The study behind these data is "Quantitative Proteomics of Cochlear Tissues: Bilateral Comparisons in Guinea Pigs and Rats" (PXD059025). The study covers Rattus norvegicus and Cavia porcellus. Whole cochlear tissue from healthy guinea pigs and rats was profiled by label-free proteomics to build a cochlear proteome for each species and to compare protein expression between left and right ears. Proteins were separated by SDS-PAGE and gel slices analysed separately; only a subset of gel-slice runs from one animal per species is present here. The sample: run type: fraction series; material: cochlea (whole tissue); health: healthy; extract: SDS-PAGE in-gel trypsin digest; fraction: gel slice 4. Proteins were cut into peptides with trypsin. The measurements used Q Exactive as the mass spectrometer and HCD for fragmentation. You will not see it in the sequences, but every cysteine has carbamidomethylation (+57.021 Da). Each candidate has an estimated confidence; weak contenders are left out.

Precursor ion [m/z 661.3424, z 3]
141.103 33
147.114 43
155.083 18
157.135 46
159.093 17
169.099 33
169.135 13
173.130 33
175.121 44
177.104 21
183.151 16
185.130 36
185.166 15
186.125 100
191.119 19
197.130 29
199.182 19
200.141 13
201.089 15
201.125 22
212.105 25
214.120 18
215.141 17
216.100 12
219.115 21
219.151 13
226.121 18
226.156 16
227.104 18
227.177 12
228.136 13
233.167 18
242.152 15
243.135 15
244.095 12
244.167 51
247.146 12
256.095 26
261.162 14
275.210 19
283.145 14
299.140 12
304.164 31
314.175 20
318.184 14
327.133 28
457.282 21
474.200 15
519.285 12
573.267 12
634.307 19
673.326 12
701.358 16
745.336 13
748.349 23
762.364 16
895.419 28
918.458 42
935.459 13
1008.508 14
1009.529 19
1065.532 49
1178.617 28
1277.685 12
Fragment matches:
ion	m/z
y1	147.11
y2	275.21
y4	519.29
y5	634.31
y6	762.36
y8	918.46
y9	1065.53
y10	1178.62
y11	1277.69
b2	214.12
y6-NH3	745.34
a2	186.13
AFV internal	318.18
Proposed peptides:
#1 NVDGTAFVIFGVQDEDKK, probability 0.99
Modified residues: none; Intensity explained: 27%; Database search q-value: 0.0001; Neutral mass: 1981.005 Da